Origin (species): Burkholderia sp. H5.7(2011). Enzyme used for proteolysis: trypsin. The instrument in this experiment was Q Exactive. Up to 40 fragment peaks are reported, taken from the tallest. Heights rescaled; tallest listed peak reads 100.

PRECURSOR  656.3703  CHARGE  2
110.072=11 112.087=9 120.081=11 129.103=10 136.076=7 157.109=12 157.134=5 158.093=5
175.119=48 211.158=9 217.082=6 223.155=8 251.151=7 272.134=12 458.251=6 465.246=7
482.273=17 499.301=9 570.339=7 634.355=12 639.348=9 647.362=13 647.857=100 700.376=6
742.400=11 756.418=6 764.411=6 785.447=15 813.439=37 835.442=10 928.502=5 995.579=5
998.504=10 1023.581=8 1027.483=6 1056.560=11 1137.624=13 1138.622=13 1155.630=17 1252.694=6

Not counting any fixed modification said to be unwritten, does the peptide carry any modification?
No, there is none to report.

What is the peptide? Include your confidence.
RVGATAWAPLNR
Confidence: 99%

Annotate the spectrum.
Imm-R-NH3 (112.09), y1-H2O (157.11), y1-NH3 (158.09), y1 (175.12), y2-NH3 (272.13), y4-NH3 (482.27), y4 (499.30), y5 (570.34), prec-H2O^2+ (647.36), prec-NH3^2+ (647.86), b7 (742.40), y6 (756.42), a8 (785.45), b8 (813.44), y8 (928.50), a10 (995.58), b10 (1023.58), y10 (1056.56), b11 (1137.62), b11 iso1 (1138.62), y11 (1155.63)

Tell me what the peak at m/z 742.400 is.
m/z 742.400 corresponds to b7, i.e. the first 7 residues (RVGATAW), charge 1+.

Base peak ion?
The peak at m/z 647.857 is prec-NH3^2+: the whole peptide after loss of ammonia.